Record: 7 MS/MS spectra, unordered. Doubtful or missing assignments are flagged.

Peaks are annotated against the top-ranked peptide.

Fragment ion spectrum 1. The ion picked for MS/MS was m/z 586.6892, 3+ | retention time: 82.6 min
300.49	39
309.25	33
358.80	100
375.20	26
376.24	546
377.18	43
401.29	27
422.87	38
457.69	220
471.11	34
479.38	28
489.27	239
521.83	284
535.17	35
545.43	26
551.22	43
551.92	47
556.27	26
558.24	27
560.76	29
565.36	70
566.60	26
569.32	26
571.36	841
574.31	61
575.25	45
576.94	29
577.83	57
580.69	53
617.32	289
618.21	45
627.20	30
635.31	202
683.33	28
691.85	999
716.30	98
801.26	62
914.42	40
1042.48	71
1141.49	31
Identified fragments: 309.25 = y3^2; 358.80 = y4^2; 376.24 = y1; 377.18 = y1 iso1; 401.29 = b5^2; 422.87 = y5^2; 457.69 = b6^2; 479.38 = y6^2; 489.27 = y2; 521.83 = b7^2; 558.24 = a3; 569.32 = b3-NH3; 571.36 = b8^2; 577.83 = y8-H2O^2; 617.32 = y3; 618.21 = y3 iso1; 635.31 = b9^2; 691.85 = b10^2; 716.30 = y4; 801.26 = b5; 914.42 = b6; 1042.48 = b7; 1141.49 = b8
First choice: [+229.1629]-QVESQLQVQLK[+229.1629]
Assignment confidence: high
Theoretical neutral mass: 1757.0453 Da | Protein: RING finger protein 214 (Rnf214, Q8BFU3)

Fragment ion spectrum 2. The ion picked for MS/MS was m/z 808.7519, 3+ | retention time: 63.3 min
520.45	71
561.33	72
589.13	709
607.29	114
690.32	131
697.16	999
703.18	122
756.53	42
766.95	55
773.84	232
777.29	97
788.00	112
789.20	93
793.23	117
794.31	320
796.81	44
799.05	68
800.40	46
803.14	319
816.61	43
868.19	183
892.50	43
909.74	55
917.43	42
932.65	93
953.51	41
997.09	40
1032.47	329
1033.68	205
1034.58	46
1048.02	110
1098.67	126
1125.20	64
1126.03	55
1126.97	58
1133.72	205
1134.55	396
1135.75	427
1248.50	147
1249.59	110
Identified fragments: 520.45 = y3; 561.33 = b3; 589.13 = y8^2; 607.29 = y4; 690.32 = b4; 697.16 = y10^2; 703.18 = b10^2; 766.95 = b11^2; 793.23 = y5; 803.14 = prec-H2O^3; 816.61 = b12^2; 868.19 = y13^2; 892.50 = y6; 909.74 = b13^2; 917.43 = b6; 932.65 = y14^2; 997.09 = y15^2; 1032.47 = b7; 1133.72 = b8; 1248.50 = b9; 1249.59 = b9 iso1
First choice: [+229.1629]-TTEEVQDTDRQVWSGSK[+229.1629]
Assignment confidence: high
Theoretical neutral mass: 2423.2334 Da | Protein: Protein OS-9 (Os9, Q8K2C7)

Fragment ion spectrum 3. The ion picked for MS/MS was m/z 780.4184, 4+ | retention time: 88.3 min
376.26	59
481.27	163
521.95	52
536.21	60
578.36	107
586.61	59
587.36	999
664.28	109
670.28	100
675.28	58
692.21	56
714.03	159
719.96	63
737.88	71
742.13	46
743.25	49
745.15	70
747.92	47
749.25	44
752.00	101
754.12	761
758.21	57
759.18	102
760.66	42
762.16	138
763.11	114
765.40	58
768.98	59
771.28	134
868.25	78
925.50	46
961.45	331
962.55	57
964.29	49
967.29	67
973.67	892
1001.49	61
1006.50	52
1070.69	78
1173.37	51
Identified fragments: 376.26 = y1; 481.27 = y6^2; 536.21 = y2; 587.36 = b10^2; 664.28 = y3; 675.28 = b5; 719.96 = y11^2; 759.18 = y4-H2O; 961.45 = y6; 962.55 = y6 iso1; 973.67 = y16^2; 1070.69 = b20-H2O^2; 1173.37 = b10
First choice: [+229.1629]-TLSSGPSSNLPLPLSSSATMPSIQC[+57.0215]K[+229.1629]
Assignment confidence: fairly high
Theoretical neutral mass: 3117.6456 Da | Protein: Glutamate receptor ionotropic, delta-1 (Grid1, Q61627)

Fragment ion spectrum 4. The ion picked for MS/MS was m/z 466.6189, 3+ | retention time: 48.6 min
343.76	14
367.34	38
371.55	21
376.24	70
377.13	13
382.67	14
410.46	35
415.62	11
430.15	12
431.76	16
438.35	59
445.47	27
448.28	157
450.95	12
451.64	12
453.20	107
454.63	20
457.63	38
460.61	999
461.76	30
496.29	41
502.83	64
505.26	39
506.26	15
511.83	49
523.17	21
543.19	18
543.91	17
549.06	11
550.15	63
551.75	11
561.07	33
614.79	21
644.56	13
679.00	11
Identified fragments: 376.24 = y1; 377.13 = y1 iso1; 448.28 = y6^2; 460.61 = prec-H2O^3; 505.26 = y2-H2O; 506.26 = y2-H2O iso1; 511.83 = b8^2; 523.17 = y2
First choice: [+229.1629]-TATITGTFK[+229.1629]
Assignment confidence: medium

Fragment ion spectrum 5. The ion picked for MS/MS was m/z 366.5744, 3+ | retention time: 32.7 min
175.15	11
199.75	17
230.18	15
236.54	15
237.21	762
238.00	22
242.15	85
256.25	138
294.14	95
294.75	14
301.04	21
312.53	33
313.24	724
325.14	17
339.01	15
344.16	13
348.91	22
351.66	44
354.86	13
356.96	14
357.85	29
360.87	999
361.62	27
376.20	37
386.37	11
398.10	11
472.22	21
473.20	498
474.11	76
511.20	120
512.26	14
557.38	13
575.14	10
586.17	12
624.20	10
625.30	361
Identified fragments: 237.21 = y2^2; 256.25 = b3^2; 294.14 = y4^2; 313.24 = b5^2; 360.87 = prec-H2O^3; 376.20 = y1; 473.20 = y2; 474.11 = y2 iso1; 511.20 = b3; 625.30 = b5
First choice: [+229.1629]-PALGGPK[+229.1629]
Assignment confidence: medium
Alternatives: [+229.1629]-AGLGPPK[+229.1629] - very low
The fragments do not clearly separate these candidates.

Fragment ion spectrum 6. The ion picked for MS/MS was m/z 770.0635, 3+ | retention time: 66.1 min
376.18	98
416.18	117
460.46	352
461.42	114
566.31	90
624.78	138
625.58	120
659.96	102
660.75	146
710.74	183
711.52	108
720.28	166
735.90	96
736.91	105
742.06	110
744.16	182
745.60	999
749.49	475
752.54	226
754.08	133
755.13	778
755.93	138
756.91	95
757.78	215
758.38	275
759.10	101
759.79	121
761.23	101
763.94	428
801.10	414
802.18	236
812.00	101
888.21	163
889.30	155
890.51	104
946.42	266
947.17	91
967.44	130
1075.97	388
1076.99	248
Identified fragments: 416.18 = b2; 460.46 = b6^2; 624.78 = b9^2; 660.75 = b10^2; 710.74 = b11^2; 745.60 = b12-H2O^2; 759.79 = y14^2; 763.94 = prec-H2O^3; 801.10 = y7; 802.18 = y7 iso1
First choice: [+229.1629]-EGYVLQTEVATSPSGAWQR
Assignment confidence: low

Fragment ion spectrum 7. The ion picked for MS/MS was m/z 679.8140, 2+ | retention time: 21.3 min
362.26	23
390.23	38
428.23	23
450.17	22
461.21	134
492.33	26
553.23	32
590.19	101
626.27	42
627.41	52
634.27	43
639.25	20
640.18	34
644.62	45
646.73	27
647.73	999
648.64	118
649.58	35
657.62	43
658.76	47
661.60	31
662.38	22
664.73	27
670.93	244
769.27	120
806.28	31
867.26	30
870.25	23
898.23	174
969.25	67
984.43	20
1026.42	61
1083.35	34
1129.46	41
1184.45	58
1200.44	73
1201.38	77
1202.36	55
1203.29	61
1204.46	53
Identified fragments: 362.26 = a1; 390.23 = b1; 461.21 = y4; 553.23 = b2; 590.19 = y5; 640.18 = b3; 670.93 = prec-H2O^2; 769.27 = b4; 806.28 = y7; 898.23 = b5; 1026.42 = b6; 1083.35 = b7; 1184.45 = b8
First choice: [+229.1629]-C[+57.0215]YSEEQGTR
Assignment confidence: high
Theoretical neutral mass: 1357.6135 Da | Protein: Semaphorin-4C (Sema4c, Q64151)

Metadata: The sample was prepared from Mus musculus. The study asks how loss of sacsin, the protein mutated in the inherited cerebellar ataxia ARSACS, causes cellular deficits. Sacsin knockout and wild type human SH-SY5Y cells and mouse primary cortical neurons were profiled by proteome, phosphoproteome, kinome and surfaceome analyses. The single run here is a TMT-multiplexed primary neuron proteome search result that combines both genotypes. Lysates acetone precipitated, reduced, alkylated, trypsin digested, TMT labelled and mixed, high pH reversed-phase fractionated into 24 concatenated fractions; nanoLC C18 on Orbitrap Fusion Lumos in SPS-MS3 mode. Proteins were subjected to digestion with trypsin. The spectra were recorded with CID fragmentation. The fragment scans are low resolution (about ±0.5 m/z).